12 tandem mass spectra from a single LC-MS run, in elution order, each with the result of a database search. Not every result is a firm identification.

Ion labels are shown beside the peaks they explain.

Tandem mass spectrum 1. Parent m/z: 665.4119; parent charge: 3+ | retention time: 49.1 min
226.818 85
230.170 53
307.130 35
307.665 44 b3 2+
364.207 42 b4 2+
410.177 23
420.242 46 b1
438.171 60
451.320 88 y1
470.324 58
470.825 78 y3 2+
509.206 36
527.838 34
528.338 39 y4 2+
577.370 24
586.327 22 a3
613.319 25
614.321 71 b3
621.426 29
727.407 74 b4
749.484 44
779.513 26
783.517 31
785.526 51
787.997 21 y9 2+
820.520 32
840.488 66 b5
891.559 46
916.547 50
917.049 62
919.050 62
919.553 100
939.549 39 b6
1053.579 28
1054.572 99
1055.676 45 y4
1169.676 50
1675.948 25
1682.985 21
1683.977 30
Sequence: (+304.21)-DGHLIVN(+0.98)GK(+304.21)K(+304.21)
Probability: 98%
Modifications: a TMTpro tag on the N-terminus, deamidation on N7, a TMTpro tag on K9 and a TMTpro tag on K10
Calculated mass: 1993.2142 Da
Bonds covered: 7 of 9
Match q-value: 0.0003
Order not shown by the fragments: G2-H3, G8-K9

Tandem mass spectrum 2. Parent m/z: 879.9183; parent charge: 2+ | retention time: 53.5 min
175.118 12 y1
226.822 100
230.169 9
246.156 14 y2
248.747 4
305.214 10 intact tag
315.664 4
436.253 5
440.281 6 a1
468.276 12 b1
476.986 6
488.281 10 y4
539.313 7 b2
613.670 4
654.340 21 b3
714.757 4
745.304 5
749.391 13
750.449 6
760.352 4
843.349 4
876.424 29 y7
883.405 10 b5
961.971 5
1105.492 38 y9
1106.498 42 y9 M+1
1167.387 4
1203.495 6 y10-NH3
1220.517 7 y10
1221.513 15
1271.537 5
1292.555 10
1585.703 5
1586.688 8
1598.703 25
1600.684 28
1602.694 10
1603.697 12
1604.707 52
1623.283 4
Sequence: (+304.21)-YAN(+0.98)NDMQELEAR
Probability: 99%
Modifications: a TMTpro tag on the N-terminus and deamidation on N3
Calculated mass: 1757.8215 Da
Bonds covered: 7 of 11
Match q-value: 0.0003
Order not shown by the fragments: N4-D5, M6-E8, L9-E10

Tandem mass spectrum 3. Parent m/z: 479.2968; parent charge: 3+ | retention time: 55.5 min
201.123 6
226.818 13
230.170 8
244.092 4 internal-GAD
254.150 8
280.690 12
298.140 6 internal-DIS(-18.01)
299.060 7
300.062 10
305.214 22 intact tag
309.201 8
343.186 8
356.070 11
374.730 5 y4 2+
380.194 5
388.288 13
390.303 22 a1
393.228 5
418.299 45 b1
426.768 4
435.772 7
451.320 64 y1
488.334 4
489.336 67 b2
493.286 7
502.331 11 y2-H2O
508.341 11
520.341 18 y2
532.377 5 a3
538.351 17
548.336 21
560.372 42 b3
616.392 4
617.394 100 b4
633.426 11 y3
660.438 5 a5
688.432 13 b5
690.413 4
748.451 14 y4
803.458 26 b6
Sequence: (+304.21)-IAAGADIS(-18.01)K(+304.21)
Probability: 85%
Lower-ranked matches: something unlisted (prob. 15%)
Modifications: a TMTpro tag on the N-terminus, dehydration on S8 and a TMTpro tag on K9
Calculated mass: 1434.8692 Da
Bonds covered: 8 of 8
Order not shown by the fragments: none

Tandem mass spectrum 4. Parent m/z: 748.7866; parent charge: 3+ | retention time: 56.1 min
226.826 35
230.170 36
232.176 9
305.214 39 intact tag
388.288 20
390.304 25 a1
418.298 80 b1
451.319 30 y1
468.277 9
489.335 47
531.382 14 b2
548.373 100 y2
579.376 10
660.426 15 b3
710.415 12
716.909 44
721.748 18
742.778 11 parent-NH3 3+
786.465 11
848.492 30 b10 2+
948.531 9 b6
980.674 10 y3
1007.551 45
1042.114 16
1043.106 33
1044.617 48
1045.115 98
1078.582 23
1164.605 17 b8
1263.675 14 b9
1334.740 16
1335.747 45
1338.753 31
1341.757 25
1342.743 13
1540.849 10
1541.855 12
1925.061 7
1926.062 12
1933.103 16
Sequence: (+304.21)-LIENSSSEVK(+304.21)PK(+304.21) at M+1
Probability: 99%
Modifications: a TMTpro tag on the N-terminus, a TMTpro tag on K10 and a TMTpro tag on K12
Calculated mass: 2242.3354 Da
Bonds covered: 8 of 11
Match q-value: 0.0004
Order not shown by the fragments: N4-S6, S7-E8

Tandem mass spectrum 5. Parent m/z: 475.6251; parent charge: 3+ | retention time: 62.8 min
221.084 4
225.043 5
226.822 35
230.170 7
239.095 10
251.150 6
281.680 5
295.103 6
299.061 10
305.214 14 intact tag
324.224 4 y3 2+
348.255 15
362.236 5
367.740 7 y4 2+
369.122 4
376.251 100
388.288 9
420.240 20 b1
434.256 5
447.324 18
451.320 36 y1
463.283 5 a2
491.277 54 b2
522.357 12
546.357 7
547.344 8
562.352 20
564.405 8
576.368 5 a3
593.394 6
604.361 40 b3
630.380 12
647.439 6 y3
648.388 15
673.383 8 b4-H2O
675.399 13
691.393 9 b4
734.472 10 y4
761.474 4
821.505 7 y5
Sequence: (+304.21)-DALSSLT(-18.01)K(+304.21)
Probability: 80%
Lower-ranked matches: (+304.21)-DALSS(-18.01)LTK(+304.21) (prob. 5%); something unlisted (prob. 15%)
Positional isomers that this scan does not fully resolve.

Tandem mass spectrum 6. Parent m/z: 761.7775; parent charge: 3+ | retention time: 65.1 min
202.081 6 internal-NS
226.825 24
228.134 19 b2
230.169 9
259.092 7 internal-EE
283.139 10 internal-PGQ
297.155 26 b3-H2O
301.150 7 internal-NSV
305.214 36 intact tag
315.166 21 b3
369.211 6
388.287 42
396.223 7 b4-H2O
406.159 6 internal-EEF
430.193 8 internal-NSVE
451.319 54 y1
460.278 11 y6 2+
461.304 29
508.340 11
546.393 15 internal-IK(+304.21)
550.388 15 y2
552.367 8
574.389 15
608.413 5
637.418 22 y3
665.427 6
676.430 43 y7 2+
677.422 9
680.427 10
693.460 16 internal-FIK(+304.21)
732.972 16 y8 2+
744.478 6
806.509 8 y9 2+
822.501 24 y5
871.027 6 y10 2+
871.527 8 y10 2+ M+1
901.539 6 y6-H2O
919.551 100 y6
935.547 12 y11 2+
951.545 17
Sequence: INSVEEFIK(+304.21)PGQSVK(+304.21)
Probability: 99%
Modifications: a TMTpro tag on K9 and a TMTpro tag on K15
Calculated mass: 2282.3131 Da
Bonds covered: 12 of 14
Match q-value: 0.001
Order not shown by the fragments: I1-N2, G11-Q12

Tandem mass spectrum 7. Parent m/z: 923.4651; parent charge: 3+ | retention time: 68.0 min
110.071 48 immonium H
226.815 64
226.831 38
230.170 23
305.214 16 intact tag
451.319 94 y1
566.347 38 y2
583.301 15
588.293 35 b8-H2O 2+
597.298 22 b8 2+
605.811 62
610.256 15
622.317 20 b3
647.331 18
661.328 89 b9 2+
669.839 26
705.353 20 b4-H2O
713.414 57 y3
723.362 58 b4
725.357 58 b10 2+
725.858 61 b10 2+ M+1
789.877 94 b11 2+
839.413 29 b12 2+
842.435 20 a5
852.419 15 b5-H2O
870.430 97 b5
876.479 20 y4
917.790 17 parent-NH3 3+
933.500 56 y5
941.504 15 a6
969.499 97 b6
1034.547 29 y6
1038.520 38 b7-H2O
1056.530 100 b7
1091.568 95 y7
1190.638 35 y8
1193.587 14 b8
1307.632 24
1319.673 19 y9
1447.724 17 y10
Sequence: (+304.21)-D(-18.01)GYTFVSHQQEVGTGYFDK(+304.21)
Probability: 85%
Lower-ranked matches: something unlisted (prob. 15%)
Modifications: a TMTpro tag on the N-terminus, dehydration on D1 and a TMTpro tag on K19
Calculated mass: 2767.3739 Da
Bonds covered: 16 of 18
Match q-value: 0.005
Order not shown by the fragments: D1-Y3

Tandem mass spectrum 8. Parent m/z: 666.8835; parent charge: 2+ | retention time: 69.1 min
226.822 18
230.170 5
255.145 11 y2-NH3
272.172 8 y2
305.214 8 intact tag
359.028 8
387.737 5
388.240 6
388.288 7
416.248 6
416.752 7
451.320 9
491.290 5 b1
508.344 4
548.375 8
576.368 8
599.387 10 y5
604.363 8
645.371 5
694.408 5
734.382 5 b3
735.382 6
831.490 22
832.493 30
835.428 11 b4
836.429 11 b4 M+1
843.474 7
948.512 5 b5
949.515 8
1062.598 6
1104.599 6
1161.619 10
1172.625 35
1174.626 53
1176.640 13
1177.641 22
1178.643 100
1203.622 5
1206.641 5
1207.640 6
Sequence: (+304.21)-WNETILPR
Probability: 75%
Lower-ranked matches: something unlisted (prob. 25%)

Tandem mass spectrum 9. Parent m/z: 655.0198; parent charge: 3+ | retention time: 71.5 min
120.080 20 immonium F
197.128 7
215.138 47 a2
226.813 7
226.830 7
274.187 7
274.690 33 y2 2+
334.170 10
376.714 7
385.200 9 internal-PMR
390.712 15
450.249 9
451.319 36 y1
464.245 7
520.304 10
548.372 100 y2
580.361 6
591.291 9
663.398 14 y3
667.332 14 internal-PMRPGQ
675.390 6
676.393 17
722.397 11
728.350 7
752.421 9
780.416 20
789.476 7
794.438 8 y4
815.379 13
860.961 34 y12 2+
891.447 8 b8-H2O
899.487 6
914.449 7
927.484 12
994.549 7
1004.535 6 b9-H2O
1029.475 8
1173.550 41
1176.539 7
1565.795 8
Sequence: EIPMRPGQLFMDPK(+304.21)
Probability: 90%
Modifications: a TMTpro tag on K14
Calculated mass: 1962.0392 Da
Bonds covered: 5 of 13
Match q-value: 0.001
Order not shown by the fragments: E1-I2, P3-F10

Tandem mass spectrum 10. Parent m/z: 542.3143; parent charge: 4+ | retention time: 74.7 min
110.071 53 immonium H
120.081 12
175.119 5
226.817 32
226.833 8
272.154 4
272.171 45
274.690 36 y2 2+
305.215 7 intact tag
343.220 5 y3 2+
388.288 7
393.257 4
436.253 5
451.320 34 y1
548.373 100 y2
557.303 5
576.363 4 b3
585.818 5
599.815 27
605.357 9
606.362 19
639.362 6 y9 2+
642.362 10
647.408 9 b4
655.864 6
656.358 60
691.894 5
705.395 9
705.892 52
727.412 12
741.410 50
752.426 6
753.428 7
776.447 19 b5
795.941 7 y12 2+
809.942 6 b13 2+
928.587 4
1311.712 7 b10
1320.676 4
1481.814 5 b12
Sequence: (+304.21)-LGTAEIESALVAHPK(+304.21) plus a sodium ion in place of a proton (+21.982 Da), site not determined
Probability: 90%

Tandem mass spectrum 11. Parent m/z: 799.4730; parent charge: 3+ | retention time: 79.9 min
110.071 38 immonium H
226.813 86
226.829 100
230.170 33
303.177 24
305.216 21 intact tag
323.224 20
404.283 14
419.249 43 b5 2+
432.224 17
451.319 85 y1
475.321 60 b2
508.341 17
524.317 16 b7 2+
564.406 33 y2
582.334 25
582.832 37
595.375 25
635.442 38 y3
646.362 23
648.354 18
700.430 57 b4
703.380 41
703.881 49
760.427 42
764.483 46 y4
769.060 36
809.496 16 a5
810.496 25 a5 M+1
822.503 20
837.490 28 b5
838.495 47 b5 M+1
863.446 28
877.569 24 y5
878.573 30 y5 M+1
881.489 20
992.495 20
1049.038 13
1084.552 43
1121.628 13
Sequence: (+304.21)-GLPQHPIDQNLIEALK(+304.21) at M+2
Probability: 95%
Modifications: a TMTpro tag on the N-terminus and a TMTpro tag on K16
Calculated mass: 2393.3928 Da
Bonds covered: 9 of 15
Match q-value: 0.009
Order not shown by the fragments: G1-L2, P3-Q4, P6-I7, D8-L11

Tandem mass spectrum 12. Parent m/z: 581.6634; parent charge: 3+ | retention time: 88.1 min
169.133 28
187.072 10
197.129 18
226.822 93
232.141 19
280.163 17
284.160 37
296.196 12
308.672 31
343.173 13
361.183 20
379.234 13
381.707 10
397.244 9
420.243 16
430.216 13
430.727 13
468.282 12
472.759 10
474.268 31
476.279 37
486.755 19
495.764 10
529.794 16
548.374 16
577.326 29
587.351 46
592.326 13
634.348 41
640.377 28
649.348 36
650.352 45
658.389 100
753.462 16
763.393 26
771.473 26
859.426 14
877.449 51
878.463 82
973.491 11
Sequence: none found

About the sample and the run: Enzyme used for proteolysis: trypsin. Acquisition was done on Orbitrap Fusion Lumos.